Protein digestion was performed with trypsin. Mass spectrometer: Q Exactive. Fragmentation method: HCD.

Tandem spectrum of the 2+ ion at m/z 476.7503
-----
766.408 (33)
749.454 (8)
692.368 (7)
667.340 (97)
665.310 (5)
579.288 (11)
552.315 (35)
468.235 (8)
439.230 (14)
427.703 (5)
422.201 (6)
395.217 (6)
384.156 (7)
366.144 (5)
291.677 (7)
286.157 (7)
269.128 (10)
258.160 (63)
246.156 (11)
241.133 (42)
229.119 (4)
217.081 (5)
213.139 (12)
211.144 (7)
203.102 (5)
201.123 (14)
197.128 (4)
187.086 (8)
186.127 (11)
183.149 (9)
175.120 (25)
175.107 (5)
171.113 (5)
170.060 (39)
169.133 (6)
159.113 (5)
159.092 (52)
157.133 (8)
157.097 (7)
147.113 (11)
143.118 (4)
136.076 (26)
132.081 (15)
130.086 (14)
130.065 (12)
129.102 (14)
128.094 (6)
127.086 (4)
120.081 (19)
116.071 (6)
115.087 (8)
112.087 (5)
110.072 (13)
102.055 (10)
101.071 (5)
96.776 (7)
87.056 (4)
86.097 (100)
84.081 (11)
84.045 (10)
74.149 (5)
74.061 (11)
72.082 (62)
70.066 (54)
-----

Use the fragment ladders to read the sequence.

The precursor is at m/z 476.7503, its charge is 2+, and its neutral mass is 951.486 Da.

y series, read from the C-terminus, starting from water plus a proton (19.018):
y1 175.120: +156.102 = R
y3 439.230: +264.110 = a gap, perhaps T + Y
y4 552.315: +113.085 = L/I
y5 667.340: +115.025 = D
y6 766.408: +99.068 = V
How far from the last y ion to MH+? 186.09 = W

From these steps alone: WVDL[264.110]R. Any L could be I.

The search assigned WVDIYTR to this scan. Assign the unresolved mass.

264.110 = YT (calculated 264.111)
Whole peptide: calculated 951.481 Da, measured 951.486.

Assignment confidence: 99%
Peak annotations:
- 175.12: y1+
- 439.23: y3+
- 552.32: y4+
- 667.34: y5+
- 766.41: y6+
- 286.16: b2+
- 422.20: y3-NH3+
- 258.16: a2+
- 468.24: p-NH3++
- 201.12: DI-CO internal
- 229.12: DI internal
- 72.08: Imm-V
- 74.06: Imm-T
- 86.10: Imm-L/I
- 112.09: Imm-R-NH3
- 136.08: Imm-Y
- 159.09: Imm-W